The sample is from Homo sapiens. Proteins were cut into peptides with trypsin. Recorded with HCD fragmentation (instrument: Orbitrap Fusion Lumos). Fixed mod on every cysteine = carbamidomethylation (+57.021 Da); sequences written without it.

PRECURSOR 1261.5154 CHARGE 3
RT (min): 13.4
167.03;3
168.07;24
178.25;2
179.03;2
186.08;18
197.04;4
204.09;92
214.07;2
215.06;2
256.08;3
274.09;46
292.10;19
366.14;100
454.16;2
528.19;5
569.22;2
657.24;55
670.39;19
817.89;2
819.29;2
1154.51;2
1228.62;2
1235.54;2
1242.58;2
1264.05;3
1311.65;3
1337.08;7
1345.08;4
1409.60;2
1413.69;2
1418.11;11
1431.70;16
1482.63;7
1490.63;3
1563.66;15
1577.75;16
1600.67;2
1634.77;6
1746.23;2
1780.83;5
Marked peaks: none
Call: unknown
Observed mass: 3781.524 Da